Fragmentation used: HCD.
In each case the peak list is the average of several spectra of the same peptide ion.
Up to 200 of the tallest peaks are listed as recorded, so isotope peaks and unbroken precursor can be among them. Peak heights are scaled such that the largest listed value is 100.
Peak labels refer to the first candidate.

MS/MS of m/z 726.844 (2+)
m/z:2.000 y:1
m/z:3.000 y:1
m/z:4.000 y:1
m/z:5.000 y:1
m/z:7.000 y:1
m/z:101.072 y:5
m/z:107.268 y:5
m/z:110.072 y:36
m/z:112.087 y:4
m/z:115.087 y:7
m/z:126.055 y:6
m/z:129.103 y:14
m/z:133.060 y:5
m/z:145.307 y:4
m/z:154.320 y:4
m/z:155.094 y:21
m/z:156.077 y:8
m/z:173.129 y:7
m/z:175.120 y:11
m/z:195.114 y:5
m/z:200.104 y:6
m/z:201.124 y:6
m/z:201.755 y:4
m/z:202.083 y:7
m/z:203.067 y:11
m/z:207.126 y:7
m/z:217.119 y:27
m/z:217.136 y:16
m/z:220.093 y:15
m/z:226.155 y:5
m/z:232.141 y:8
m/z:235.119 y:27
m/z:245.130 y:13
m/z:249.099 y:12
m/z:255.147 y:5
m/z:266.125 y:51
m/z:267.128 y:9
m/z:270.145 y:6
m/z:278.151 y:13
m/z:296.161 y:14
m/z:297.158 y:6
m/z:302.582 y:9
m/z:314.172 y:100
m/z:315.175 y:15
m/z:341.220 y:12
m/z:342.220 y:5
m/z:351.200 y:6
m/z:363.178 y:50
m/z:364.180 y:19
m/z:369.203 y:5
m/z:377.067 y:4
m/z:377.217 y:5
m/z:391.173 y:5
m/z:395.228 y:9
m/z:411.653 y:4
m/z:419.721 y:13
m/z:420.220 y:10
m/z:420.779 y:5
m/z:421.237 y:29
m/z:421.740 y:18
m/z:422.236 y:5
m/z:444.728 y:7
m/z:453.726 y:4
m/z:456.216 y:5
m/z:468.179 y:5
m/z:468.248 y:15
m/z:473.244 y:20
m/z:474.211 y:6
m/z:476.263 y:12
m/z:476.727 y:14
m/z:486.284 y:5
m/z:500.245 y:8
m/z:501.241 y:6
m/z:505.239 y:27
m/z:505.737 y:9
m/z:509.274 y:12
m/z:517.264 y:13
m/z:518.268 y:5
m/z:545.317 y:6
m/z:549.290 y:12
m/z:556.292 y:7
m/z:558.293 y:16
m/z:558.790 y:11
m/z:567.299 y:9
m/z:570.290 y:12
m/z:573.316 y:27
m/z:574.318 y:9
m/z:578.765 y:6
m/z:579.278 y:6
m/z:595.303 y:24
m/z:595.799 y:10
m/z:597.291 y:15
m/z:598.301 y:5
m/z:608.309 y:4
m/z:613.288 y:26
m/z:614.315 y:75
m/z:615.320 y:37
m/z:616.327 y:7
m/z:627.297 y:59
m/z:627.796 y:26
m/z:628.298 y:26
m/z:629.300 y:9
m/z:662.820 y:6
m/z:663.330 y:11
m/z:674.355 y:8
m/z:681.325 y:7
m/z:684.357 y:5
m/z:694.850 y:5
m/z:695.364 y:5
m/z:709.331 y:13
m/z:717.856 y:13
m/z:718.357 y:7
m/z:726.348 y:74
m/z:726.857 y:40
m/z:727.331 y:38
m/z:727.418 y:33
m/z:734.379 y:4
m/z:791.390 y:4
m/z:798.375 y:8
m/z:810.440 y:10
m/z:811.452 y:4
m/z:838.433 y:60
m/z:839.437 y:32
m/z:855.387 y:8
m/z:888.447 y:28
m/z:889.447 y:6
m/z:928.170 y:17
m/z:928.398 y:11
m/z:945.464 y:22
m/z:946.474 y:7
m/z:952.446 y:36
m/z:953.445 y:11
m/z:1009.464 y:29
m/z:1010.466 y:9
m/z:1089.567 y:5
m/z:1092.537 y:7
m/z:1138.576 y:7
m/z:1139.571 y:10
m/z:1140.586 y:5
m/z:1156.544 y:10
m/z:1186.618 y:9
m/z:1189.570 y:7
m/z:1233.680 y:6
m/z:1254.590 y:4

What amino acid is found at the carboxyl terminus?
Arginine, R.

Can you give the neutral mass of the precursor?
Using (m/z − 1.00728) × 2, the mass is 1451.673 Da.

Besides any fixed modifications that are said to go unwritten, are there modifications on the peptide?
Yes, modified as follows: oxidation on M12.

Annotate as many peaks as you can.
175.120 -> y1 +R | 232.141 -> y2 +G | 369.203 -> y3 +H | 613.288 -> y5 +PM[+15.9949] | 798.375 -> y7 +AN | 855.387 -> y8 +G | 952.446 -> y9 +P | 476.727 -> y9^2+ | 1009.464 -> y10 +G | 505.239 -> y10^2+ | 1156.544 -> y11 +F | 578.765 -> y11^2+ | 627.297 -> y12^2+ +P | 662.820 -> y13^2+ +A | 200.104 -> b3 +AGA | 297.158 -> b4 +P | 501.241 -> b6 +FG | 549.290 -> y5-CH4SO | 663.330 -> y6-CH4SO | 734.379 -> y7-CH4SO | 391.173 -> y7-NH3^2+ | 791.390 -> y8-CH4SO | 888.447 -> y9-CH4SO | 444.728 -> y9-CH4SO^2+ | 945.464 -> y10-CH4SO | 473.244 -> y10-CH4SO^2+ | 1092.537 -> y11-CH4SO | 595.303 -> y12-CH4SO^2+ | 101.072 -> a2 | 694.850 -> prec-CH4SO^2+ | 717.856 -> prec-H2O^2+ | 726.857 -> prec^2+ | 110.072 -> imm(H) | 112.087 -> imm(R-NH3) | 505.737 -> y10^2+ iso1 | 595.799 -> y12-CH4SO^2+ iso1 | 627.796 -> y12^2+ iso1 | 628.298 -> y12^2+ iso2 | 718.357 -> prec-H2O^2+ iso1 | 889.447 -> y9-CH4SO iso1 | 946.474 -> y10-CH4SO iso1 | 953.445 -> y9 iso1 | 1010.466 -> y10 iso1

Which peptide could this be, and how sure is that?
- AGAPFGPGANPM[+15.9949]HGR, 95%

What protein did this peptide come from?
Formate acetyltransferase 1 (pflB, P09373), residues 626 to 640.

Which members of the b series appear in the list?
b3, b4 and b6.

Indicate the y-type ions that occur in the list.
y1, y2, y3, y5, y7, y8, y9, y10, y11, y12 and y13.

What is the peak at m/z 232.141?
What appears at m/z 232.141 is y2, namely the last 2 residues (GR), charge 1+.